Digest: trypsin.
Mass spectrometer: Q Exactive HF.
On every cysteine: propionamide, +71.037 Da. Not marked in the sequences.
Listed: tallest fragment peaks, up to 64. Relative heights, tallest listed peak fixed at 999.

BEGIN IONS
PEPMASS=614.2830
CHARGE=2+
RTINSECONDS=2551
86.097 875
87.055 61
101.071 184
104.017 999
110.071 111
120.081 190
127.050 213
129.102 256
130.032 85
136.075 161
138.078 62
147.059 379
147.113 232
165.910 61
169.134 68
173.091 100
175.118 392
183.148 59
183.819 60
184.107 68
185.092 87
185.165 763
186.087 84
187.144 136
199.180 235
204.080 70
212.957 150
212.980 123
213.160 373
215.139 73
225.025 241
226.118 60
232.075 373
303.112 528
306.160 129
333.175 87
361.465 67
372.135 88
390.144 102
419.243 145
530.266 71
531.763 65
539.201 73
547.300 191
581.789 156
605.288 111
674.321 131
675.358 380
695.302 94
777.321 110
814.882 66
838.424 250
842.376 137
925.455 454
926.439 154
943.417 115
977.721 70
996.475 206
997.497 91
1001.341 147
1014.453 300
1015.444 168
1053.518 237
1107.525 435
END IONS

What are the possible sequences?
CGASYQQLMR [confident]

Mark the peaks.
86.097: immonium L/I; 101.071: immonium Q; 136.075: immonium Y; 147.059: a1; 175.118: y1; 204.080: a2; 232.075: b2; 303.112: b3; 306.160: y2; 372.135: b4-H2O; 390.144: b4; 419.243: y3; 547.300: y4; 675.358: y5; 838.424: y6; 925.455: y7; 1053.518: y9

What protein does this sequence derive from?
Thioredoxin reductase 2, mitochondrial (TXNRD2, Q9N2I8), residues 470 to 479.

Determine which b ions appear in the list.
b2, b3 and b4.

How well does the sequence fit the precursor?
Calculated m/z 614.2841 implies an error of -1.8 ppm.